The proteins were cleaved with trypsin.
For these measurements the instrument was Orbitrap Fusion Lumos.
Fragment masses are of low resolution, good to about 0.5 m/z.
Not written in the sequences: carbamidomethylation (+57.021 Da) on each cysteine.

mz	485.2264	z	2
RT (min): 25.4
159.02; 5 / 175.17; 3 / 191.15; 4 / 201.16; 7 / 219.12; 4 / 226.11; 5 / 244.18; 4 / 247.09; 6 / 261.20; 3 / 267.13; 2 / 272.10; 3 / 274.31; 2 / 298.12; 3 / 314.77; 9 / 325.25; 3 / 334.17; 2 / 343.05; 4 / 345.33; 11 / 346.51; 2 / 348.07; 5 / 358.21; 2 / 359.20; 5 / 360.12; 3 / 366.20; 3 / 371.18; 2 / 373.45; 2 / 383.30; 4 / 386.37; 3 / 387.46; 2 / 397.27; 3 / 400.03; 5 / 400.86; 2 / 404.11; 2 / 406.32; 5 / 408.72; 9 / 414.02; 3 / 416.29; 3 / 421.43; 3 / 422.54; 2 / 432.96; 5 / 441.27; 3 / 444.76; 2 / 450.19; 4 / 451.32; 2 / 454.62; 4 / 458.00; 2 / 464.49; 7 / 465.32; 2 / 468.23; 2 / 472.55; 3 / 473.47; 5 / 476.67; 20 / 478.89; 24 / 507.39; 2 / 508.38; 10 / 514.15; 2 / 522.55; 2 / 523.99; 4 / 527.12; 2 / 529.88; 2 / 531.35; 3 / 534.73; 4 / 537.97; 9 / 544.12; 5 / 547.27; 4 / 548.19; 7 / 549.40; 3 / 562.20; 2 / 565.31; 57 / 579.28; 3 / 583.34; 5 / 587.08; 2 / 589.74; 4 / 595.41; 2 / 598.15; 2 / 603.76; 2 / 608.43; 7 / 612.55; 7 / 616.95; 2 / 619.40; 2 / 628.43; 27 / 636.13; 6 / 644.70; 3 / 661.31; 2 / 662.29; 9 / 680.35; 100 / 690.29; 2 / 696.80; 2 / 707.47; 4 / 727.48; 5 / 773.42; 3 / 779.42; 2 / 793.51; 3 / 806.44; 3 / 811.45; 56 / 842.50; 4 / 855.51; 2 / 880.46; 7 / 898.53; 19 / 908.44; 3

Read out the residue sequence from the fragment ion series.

The precursor appears at m/z 485.2264 with charge 2+; its neutral mass is 968.438 Da.

For the y series, read from the C-terminus and start from water plus a proton (19.018):
y1 175.17: +156.15 = R
y2 274.31: +99.14 = V
y3 345.33: +71.02 = A
y4 508.38: +163.05 = Y
y5 565.31: +56.93 = G
y6 680.35: +115.04 = D
y7 811.45: +131.10 = M
y8 898.53: +87.08 = S
MH+ - last y ion: 70.92 = A

The matching peptide is ASMDGYAVR; 968.439 Da is its calculated mass.

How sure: 0.99
Peak annotations: 175.17 is y1; 272.10 is b3-H2O; 274.31 is y2; 345.33 is y3; 508.38 is y4; 565.31 is y5; 680.35 is y6; 811.45 is y7; 880.46 is y8-H2O; 898.53 is y8